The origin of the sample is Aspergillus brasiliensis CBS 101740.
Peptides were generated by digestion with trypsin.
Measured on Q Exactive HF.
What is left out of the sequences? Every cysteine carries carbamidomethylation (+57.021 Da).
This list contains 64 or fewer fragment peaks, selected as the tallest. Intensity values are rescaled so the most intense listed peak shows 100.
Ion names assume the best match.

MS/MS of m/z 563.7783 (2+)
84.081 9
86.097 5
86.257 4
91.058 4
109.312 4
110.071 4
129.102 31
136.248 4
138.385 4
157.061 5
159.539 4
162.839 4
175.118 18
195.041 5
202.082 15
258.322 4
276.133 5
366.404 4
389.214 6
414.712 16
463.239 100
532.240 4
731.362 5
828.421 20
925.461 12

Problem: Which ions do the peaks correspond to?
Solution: 175.12: y1, 202.08: b2, 389.21: y3, 414.71: y7^2, 463.24: y8^2, 731.36: y6, 828.42: y7, 925.46: y8

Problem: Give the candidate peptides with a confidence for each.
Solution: SNPPENVVDR (firm)

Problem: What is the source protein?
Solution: Eukaryotic translation initiation factor 3 subunit B (PRT1, A0A1L9UT52), residues 183 to 192.

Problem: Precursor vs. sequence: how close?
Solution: Expected m/z 563.7780; deviation +0.5 ppm.

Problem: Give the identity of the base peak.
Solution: Ion: y8^2. m/z: 463.239. Corresponds to the last 8 residues (PPENVVDR), charge 2+.

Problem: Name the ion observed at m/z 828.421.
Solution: That peak, m/z 828.421, is y7: the last 7 residues (PENVVDR), charge 1+.